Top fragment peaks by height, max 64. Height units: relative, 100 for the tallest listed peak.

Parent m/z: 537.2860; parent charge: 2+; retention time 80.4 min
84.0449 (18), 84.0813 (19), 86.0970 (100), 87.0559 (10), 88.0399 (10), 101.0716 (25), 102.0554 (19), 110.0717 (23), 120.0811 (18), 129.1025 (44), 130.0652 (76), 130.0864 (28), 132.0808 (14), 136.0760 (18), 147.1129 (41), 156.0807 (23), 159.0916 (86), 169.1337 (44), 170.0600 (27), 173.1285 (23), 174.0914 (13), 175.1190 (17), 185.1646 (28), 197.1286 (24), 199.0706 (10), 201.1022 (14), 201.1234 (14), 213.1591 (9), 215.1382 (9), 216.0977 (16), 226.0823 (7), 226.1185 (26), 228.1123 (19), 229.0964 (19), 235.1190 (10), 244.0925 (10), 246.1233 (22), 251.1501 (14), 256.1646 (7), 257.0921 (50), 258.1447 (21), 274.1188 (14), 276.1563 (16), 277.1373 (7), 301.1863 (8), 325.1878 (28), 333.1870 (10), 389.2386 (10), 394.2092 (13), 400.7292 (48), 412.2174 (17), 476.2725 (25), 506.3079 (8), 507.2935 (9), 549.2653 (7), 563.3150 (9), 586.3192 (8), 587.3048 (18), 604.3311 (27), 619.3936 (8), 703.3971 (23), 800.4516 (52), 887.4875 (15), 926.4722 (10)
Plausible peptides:
1. WSPVQSIEK - 0.99
PTMs: none; Chemical formula: C49H76N12O15; Monoisotopic mass: 1072.5553 Da; Share of listed intensity explained: 51%; Bonds covered: 8 of 8; Organism: Caenorhabditis elegans; Precursor neutral mass: 1072.557 Da; Order not fixed by the main ion series: none
Fragment ions: y1 = 147.11, y2 = 276.16, y3 = 389.24, y4 = 476.27, y5 = 604.33, y6 = 703.40, y7 = 800.45, y7++ = 400.73, y8 = 887.49, b2 = 274.12, y1-H2O = 129.10, y1-NH3 = 130.09, y2-H2O = 258.14, y5-H2O = 586.32, y5-NH3 = 587.30, a2 = 246.12, PVQ internal = 325.19, SPVQ internal = 412.22, immonium E-H2O = 84.04, immonium K-NH3 = 84.08, immonium L/I = 86.10, immonium Q = 101.07, immonium E = 102.06, immonium W = 159.09

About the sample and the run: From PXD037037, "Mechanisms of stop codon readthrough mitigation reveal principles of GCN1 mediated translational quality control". Species in the dataset: Caenorhabditis elegans and Homo sapiens. The protease used was trypsin. Fragmentation was carried out by HCD, with Q Exactive HF as the instrument.